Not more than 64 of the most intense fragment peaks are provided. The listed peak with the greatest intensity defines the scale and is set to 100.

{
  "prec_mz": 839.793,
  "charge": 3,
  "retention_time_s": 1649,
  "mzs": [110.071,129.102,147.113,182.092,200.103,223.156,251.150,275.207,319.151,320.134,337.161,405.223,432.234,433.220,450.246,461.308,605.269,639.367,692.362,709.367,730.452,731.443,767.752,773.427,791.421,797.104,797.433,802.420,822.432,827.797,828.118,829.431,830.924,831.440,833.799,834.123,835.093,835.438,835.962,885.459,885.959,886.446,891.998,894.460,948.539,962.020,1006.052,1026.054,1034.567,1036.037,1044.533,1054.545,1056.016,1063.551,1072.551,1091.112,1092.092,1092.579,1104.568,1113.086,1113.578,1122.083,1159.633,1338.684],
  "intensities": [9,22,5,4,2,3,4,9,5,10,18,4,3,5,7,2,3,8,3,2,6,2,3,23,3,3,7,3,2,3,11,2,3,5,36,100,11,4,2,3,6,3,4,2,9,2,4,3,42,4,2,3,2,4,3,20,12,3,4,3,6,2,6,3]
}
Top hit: QAHIGDIITCHIRESIPTASVKK (prob. 0.99)
Modifications: none
Formula: C109H185N33O33S
Monoisotopic mass: 2516.3533 Da
Explained intensity: 73%
Bonds covered: 12 of 22
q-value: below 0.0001
Organism: Akkermansia muciniphila
Observed mass: 2516.357 Da
Peak assignments:
| m/z | ion |
|---|---|
| 147.113 | y1 +K |
| 275.207 | y2 +K |
| 461.308 | y4 +SV |
| 730.452 | y7 +PTA |
| 891.998 | y16^2 |
| 948.539 | y17^2 +I |
| 1006.052 | y18^2 +D |
| 1034.567 | y19^2 +G |
| 1091.112 | y20^2 +I |
| 1159.633 | y21^2 +H |
| 773.427 | y21^3 |
| 797.104 | y22^3 +A |
| 200.103 | b2 +QA |
| 337.161 | b3 +H |
| 450.246 | b4 +I |
| 894.460 | b16^2 |
| 1072.551 | b20^2 |
| 1122.083 | b21^2 +V |
| 129.102 | y1-H2O |
| 1026.054 | y19-NH3^2 |
| 182.092 | b2-H2O |
| 319.151 | b3-H2O |
| 320.134 | b3-NH3 |
| 432.234 | b4-H2O |
| 433.220 | b4-NH3 |
| 605.269 | b6-NH3 |
| 831.440 | b8-NH3 |
| 885.459 | b16-H2O^2 |
| 885.959 | b16-NH3^2 |
| 1063.551 | b20-H2O^2 |
| 1113.086 | b21-H2O^2 |
| 1113.578 | b21-NH3^2 |
| 834.123 | precursor-NH3^3 |
| 223.156 | internal HI-CO |
| 251.150 | internal HI |
| 110.071 | immonium H |
| 797.433 | y22^3 isotope |

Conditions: The specimen is from Akkermansia muciniphila ATCC BAA-835. Sample details: strain: MucT (ATCC BAA-835); material: cells; medium: basal medium; treatment: vehicle control; time: 21 h. The protease here was trypsin. Measured on Orbitrap Exploris 480 (HCD).